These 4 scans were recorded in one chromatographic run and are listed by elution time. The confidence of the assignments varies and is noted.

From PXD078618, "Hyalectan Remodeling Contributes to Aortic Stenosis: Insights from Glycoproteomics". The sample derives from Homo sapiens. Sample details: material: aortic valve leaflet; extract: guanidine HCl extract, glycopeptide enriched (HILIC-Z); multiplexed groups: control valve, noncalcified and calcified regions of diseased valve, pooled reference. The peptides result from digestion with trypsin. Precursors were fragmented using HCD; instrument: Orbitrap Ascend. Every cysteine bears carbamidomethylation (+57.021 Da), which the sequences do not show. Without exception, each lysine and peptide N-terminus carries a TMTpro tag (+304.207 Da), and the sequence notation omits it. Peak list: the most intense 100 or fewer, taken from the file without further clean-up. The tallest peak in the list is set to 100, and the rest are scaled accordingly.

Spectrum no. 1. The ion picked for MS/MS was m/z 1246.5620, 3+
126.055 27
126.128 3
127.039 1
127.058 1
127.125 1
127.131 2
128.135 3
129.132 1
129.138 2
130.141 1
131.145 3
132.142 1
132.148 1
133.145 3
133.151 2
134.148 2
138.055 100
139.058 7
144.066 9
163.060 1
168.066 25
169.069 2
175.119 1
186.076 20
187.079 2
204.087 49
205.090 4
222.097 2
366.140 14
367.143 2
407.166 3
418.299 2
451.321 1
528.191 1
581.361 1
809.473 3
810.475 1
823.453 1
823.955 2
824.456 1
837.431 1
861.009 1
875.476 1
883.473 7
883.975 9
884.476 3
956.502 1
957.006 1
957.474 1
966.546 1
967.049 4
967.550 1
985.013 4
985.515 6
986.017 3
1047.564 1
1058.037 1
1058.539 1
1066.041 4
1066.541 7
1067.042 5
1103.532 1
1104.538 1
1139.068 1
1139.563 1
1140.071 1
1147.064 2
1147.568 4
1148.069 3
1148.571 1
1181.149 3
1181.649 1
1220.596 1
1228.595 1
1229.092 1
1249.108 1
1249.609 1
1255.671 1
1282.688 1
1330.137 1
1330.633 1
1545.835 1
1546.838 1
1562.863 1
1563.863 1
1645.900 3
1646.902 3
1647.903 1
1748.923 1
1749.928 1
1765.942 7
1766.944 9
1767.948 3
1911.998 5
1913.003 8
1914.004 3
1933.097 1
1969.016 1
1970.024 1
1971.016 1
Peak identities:
- tag reporter, 126.128
- tag reporter, 127.125
- tag reporter, 127.131
- tag reporter, 128.135
- tag reporter, 129.132
- tag reporter, 129.138
- tag reporter, 130.141
- tag reporter, 131.145
- tag reporter, 132.142
- tag reporter, 132.148
- tag reporter, 133.145
- tag reporter, 133.151
- tag reporter, 134.148
- HexNAc fragment oxonium, 138.055
- HexNAc fragment oxonium 13C, 139.058
- HexNAc fragment oxonium, 144.066
- HexNAc-2H2O oxonium, 168.066
- HexNAc-2H2O oxonium 13C, 169.069
- HexNAc-H2O oxonium, 186.076
- HexNAc-H2O oxonium 13C, 187.079
- HexNAc oxonium, 204.087
- HexNAc oxonium 13C, 205.090
- HexHexNAc oxonium, 366.140
- HexHexNAc oxonium 13C, 367.143
- b1, 418.299
- b4, 809.473
- b4 13C, 810.475
- Y1^2, 883.473
- Y1^2 13C, 883.975
- Y1^2 13C2, 884.476
- Y1+Fuc^2, 956.502
- Y1+Fuc^2 13C, 957.006
- Y2^2, 985.013
- Y2^2 13C, 985.515
- Y2^2 13C2, 986.017
- Y2+Fuc^2, 1058.037
- Y2+Fuc^2 13C, 1058.539
- Y3^2, 1066.041
- Y3^2 13C, 1066.541
- Y3^2 13C2, 1067.042
- Y4^2, 1147.064
- Y4^2 13C, 1147.568
- Y4^2 13C2, 1148.069
- Y4^2 13C3, 1148.571
- Y1, 1765.942
- Y1 13C, 1766.944
- Y1 13C2, 1767.948
- Y1+Fuc, 1911.998
- Y1+Fuc 13C, 1913.003
- Y1+Fuc 13C2, 1914.004
- Y2, 1969.016
- Y2 13C, 1970.024
- Y2 13C2, 1971.016
Possible identities:
1) LYLDHNN[Glycan:HexNAc6Hex5Fuc1]LTR: probable
Mods: an N-glycan of composition HexNAc6Hex5Fuc1 on N7; Formula: C147[13C]7H250N24[15N]2O79; Error: +3.3 ppm; Matched intensity: 81%; Species: Homo sapiens; Neutral mass: 3736.664 Da

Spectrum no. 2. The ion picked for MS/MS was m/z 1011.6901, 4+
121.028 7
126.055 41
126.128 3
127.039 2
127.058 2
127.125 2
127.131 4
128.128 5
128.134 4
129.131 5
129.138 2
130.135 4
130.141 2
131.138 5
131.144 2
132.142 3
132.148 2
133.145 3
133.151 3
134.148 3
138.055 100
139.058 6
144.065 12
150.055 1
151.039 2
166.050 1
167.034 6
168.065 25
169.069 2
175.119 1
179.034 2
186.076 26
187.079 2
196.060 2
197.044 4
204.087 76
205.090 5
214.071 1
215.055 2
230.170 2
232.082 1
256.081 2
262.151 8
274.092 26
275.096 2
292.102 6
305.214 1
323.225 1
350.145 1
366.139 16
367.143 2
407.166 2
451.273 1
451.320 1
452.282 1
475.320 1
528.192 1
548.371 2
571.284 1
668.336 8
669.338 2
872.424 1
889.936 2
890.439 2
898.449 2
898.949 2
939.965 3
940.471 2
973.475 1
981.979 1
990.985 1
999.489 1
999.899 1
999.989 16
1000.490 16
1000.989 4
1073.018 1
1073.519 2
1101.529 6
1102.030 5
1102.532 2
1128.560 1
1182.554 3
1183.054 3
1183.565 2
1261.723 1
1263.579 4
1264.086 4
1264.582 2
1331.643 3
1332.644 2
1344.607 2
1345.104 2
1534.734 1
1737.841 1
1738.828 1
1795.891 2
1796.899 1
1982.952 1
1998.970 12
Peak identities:
- tag reporter, 126.128
- tag reporter, 127.125
- tag reporter, 127.131
- tag reporter, 128.128
- tag reporter, 128.134
- tag reporter, 129.131
- tag reporter, 129.138
- tag reporter, 130.135
- tag reporter, 130.141
- tag reporter, 131.138
- tag reporter, 131.144
- tag reporter, 132.142
- tag reporter, 132.148
- tag reporter, 133.145
- tag reporter, 133.151
- tag reporter, 134.148
- HexNAc fragment oxonium, 138.055
- HexNAc fragment oxonium 13C, 139.058
- HexNAc fragment oxonium, 144.065
- HexNAc-2H2O oxonium, 168.065
- HexNAc-2H2O oxonium 13C, 169.069
- HexNAc-H2O oxonium, 186.076
- HexNAc-H2O oxonium 13C, 187.079
- HexNAc oxonium, 204.087
- HexNAc oxonium 13C, 205.090
- y2, 262.151
- NeuAc-H2O oxonium, 274.092
- NeuAc-H2O oxonium 13C, 275.096
- NeuAc oxonium, 292.102
- cleaved tag, 305.214
- HexHexNAc oxonium, 366.139
- HexHexNAc oxonium 13C, 367.143
- Hex2HexNAc oxonium, 528.192
- y6, 668.336
- y6 13C, 669.338
- y8, 872.424
- Y0^2, 898.449
- Y0^2 13C, 898.949
- y9, 973.475
- Y1^2, 999.989
- Y1^2 13C, 1000.490
- Y1^2 13C2, 1000.989
- Y1+Fuc^2, 1073.018
- Y1+Fuc^2 13C, 1073.519
- y10, 1101.529
- y10 13C, 1102.532
- b7, 1128.560
- Y3^2, 1182.554
- Y3^2 13C, 1183.054
- Y3^2 13C2, 1183.565
- Y4^2, 1263.579
- Y4^2 13C, 1264.086
- Y4^2 13C2, 1264.582
- y12, 1344.607
- Y0, 1795.891
- Y0 13C, 1796.899
- Y1, 1998.970
Possible identities:
1) FENQTGFPPPDSR plus an N-glycan near 2247 Da; its composition is open, taking the precursor as the M+1 isotope peak: probable
Neutral mass: 4042.731 Da

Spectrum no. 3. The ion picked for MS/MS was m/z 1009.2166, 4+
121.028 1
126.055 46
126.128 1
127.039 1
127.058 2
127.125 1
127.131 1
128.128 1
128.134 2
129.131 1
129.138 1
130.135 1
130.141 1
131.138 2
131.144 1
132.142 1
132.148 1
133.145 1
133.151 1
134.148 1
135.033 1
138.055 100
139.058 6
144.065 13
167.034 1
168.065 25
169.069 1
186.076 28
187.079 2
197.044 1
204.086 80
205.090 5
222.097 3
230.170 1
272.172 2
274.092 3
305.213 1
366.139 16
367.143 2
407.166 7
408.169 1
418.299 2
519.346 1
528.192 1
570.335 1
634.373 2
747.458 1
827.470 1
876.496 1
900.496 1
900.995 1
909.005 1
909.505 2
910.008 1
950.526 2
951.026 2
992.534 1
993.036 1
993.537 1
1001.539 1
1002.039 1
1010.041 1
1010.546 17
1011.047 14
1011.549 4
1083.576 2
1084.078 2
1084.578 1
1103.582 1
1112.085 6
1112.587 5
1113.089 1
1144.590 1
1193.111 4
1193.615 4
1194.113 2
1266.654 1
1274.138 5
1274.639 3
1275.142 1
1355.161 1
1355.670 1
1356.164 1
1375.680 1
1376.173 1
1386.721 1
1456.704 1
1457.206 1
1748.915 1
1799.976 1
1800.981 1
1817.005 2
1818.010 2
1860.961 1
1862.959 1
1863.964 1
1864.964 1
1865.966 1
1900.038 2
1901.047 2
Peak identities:
- tag reporter, 126.128
- tag reporter, 127.125
- tag reporter, 127.131
- tag reporter, 128.128
- tag reporter, 128.134
- tag reporter, 129.131
- tag reporter, 129.138
- tag reporter, 130.135
- tag reporter, 130.141
- tag reporter, 131.138
- tag reporter, 131.144
- tag reporter, 132.142
- tag reporter, 132.148
- tag reporter, 133.145
- tag reporter, 133.151
- tag reporter, 134.148
- HexNAc fragment oxonium, 138.055
- HexNAc fragment oxonium 13C, 139.058
- HexNAc fragment oxonium, 144.065
- HexNAc-2H2O oxonium, 168.065
- HexNAc-2H2O oxonium 13C, 169.069
- HexNAc-H2O oxonium, 186.076
- HexNAc-H2O oxonium 13C, 187.079
- HexNAc oxonium, 204.086
- HexNAc oxonium 13C, 205.090
- y2, 272.172
- cleaved tag, 305.213
- HexHexNAc oxonium, 366.139
- HexHexNAc oxonium 13C, 367.143
- b1, 418.299
- b3, 634.373
- Y0^2, 909.005
- Y0^2 13C, 909.505
- Y0^2 13C2, 910.008
- Y1+Fuc^2, 1083.576
- Y1+Fuc^2 13C, 1084.078
- Y1+Fuc^2 13C2, 1084.578
- Y2^2, 1112.085
- Y2^2 13C, 1112.587
- Y2^2 13C2, 1113.089
- Y3^2, 1193.111
- Y3^2 13C, 1193.615
- Y3^2 13C2, 1194.113
- Y4^2, 1274.138
- Y4^2 13C, 1274.639
- Y4^2 13C2, 1275.142
- Y0, 1817.005
- Y0 13C, 1818.010
Possible identities:
1) ITDIEN[Glycan:HexNAc7Hex4Fuc1]GSLANIPR at M+1: probable
Mods: an N-glycan of composition HexNAc7Hex4Fuc1 on N6; Formula: C158[13C]7H275N27[15N]2O85; Matched intensity: 72%; Species: Homo sapiens; Neutral mass: 4032.837 Da (M+1 peak)

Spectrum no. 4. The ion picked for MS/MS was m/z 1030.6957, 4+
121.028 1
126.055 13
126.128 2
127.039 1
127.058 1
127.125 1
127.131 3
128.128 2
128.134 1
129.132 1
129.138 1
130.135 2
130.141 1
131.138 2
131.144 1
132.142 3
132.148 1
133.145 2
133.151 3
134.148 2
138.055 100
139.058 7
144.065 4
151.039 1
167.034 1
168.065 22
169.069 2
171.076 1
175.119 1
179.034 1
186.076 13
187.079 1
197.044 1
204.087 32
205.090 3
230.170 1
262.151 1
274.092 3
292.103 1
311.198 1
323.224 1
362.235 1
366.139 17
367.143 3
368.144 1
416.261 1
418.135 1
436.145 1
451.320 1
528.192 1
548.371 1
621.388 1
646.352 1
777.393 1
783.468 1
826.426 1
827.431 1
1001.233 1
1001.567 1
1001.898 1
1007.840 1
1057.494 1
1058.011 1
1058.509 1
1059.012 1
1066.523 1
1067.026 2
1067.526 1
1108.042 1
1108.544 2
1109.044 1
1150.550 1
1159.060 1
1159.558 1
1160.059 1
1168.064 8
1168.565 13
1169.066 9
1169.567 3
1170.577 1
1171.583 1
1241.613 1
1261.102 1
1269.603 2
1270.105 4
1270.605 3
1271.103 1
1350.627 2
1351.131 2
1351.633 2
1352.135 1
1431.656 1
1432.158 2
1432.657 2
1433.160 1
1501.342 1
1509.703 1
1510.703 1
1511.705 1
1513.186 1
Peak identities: no assignments
Possible identities: unassigned
Neutral mass: 4118.754 Da